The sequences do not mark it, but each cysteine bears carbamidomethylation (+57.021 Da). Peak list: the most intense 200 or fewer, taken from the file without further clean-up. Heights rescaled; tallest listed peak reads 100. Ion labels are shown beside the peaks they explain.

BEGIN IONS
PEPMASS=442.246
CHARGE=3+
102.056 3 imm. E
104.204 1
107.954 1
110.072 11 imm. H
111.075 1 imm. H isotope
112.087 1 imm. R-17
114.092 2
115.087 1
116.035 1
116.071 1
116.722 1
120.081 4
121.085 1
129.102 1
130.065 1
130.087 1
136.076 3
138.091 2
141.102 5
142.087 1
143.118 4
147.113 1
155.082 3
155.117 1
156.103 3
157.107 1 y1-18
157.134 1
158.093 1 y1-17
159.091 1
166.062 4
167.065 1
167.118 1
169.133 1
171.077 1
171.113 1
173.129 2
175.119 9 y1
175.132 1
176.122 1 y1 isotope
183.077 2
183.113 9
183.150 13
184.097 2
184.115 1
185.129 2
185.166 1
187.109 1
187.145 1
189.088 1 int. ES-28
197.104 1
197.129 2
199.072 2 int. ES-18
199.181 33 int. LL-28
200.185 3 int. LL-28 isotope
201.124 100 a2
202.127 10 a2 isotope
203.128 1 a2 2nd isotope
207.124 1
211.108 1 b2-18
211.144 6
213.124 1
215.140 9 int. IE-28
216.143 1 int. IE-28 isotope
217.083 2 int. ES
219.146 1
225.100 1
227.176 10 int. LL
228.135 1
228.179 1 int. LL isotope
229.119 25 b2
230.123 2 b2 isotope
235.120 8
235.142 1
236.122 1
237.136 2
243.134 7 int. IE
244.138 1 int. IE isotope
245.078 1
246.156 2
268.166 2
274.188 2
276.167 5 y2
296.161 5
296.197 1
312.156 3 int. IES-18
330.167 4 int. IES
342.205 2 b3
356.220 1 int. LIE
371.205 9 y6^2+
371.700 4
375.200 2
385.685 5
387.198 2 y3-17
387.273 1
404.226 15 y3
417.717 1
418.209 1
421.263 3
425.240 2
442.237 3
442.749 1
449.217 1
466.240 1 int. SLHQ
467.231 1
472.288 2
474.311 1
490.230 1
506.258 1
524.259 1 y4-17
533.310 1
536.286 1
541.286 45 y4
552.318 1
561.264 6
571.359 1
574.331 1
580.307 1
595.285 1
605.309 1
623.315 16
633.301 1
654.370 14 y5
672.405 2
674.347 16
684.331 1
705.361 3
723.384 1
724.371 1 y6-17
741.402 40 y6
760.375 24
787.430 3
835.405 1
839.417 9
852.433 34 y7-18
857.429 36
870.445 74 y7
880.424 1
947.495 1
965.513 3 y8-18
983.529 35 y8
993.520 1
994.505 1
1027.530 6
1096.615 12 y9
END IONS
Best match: DLLIESLHQTR (confidence 99%)
PTMs: none; Calculated monoisotopic mass: 1323.7147 Da; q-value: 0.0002; Source protein: SEC-C domain-containing protein (HWQ14_16325, A0A7H8UI14); Species: Enterobacter cloacae; Observed mass: 1323.716 Da; Order not shown by the fragments: D1-L2

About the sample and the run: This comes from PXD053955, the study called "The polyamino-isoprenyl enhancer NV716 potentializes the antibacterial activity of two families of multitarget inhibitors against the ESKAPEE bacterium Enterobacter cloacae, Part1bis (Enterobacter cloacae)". Organism: Enterobacter cloacae. The study tests whether the membrane-permeabilizing enhancer NV716 lets oxadiazolone (OX) and cyclipostin/cyclophostin (CyC) inhibitors act on Enterobacter cloacae. It identifies their protein targets by click-chemistry activity-based protein profiling. Cultures were treated with alkyne probes iBPyneOX or CyC32yne plus NV716, or DMSO plus NV716 as the control. Biotin-clicked proteins were enriched on streptavidin and compared by label-free quantification. Sample conditions: strain: ATCC 23355; material: cell lysate; extract: streptavidin enrichment of click-labelled proteins. Proteins were cut into peptides with trypsin. Note that the instrument was Q Exactive Plus. Fragments with a clear isotope pattern were recalculated as singly charged ions.